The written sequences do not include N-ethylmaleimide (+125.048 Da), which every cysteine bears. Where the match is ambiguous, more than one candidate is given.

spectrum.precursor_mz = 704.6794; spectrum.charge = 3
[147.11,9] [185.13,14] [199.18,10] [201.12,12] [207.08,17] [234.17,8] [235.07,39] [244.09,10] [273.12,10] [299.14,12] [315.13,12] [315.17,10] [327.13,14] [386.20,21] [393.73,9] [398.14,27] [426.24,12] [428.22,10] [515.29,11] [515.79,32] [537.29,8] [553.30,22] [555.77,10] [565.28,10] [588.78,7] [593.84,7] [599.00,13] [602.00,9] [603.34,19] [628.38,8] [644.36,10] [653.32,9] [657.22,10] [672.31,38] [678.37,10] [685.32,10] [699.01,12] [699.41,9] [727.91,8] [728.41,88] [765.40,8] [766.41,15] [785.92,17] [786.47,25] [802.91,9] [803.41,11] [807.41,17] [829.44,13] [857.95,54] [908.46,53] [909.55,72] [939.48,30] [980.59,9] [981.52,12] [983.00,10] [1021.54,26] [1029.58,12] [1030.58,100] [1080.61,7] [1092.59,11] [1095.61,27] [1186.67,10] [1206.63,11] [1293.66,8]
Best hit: M[Oxidation]SYGSDPATGVPFPK[Label:13C(6)15N(2)]PSSPR[Label:13C(6)15N(4)]
Confidence in the match: 0.99
Modifications: oxidation on M1, a heavy SILAC label on K15 and a heavy SILAC label on R20
Molecular formula: C80[13C]12H140N18[15N]6O30S
Matched intensity: 46%
Cleavages seen: 12 of 19
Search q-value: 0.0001
From protein: GH21176p (Hyccin, Q7K1C5)
Position in protein: 222-241
Explained peaks: {"y1": 185.13, "a2": 207.08, "internal PK[Label:13C(6)15N(2)]": 234.17, "b2": 235.07, "y7 2+": 393.73, "b3": 398.14, "internal PATGV": 426.24, "y9 2+": 515.79, "y5": 553.30, "y11 2+": 593.84, "y12 2+": 644.36, "b6": 657.22, "prec-NH3 3+": 699.01, "y14 2+": 728.41, "y15 2+": 785.92, "y16 2+": 829.44, "y17 2+": 857.95, "y18 2+": 939.48, "y19 2+": 983.00, "y9": 1030.58, "y11": 1186.67}

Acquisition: Sample organism: Drosophila melanogaster. Sample conditions: strain: S2R+; material: cells; silac mix: Hakai knockdown (heavy) vs lacZ control knockdown (light), forward. Digestion protease: trypsin. Mass spectrometer: Q Exactive Plus. Fragmentation method: HCD.